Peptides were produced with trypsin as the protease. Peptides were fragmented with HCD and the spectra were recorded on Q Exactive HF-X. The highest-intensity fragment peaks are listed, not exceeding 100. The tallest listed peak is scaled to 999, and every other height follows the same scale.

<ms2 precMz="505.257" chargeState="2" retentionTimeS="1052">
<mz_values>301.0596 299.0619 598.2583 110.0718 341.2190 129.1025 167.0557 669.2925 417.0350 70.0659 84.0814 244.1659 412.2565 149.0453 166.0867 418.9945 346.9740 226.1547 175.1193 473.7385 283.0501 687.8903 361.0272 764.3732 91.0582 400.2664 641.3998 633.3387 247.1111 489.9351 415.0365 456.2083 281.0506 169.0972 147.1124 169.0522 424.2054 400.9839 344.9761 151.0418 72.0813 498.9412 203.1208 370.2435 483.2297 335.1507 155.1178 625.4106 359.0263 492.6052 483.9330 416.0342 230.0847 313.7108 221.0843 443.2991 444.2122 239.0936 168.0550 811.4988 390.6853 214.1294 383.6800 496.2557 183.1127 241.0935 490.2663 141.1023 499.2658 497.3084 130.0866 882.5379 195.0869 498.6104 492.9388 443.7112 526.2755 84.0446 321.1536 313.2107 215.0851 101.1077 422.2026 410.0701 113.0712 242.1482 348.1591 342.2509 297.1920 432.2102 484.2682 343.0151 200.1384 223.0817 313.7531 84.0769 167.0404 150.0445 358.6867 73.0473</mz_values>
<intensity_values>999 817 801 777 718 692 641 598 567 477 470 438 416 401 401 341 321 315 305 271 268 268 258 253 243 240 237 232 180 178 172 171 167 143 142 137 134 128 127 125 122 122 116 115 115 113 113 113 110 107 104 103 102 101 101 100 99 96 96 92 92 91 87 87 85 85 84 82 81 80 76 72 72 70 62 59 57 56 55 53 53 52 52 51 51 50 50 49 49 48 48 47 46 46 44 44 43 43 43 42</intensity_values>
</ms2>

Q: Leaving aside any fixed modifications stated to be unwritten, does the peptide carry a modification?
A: No, none to report.

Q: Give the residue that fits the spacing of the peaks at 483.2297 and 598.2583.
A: The difference is 115.0286, which corresponds to aspartate (D), residue mass 115.0269.

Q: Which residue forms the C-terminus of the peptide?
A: Lysine (K)

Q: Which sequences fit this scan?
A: GRGPDDAPPK, confident, 99%

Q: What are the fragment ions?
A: 70.0659 (immonium P); 84.0814 (immonium K-NH3); 101.1077 (immonium K); 129.1025 (y1-H2O); 130.0866 (y1-NH3); 147.1124 (y1); 214.1294 (b2); 226.1547 (y2-H2O); 244.1659 (y2); 335.1507 (b7++); 341.2190 (y3); 383.6800 (b8++); 412.2565 (y4); 432.2102 (b9++); 483.2297 (b5); 496.2557 (parent-H2O++); 598.2583 (b6); 669.2925 (b7)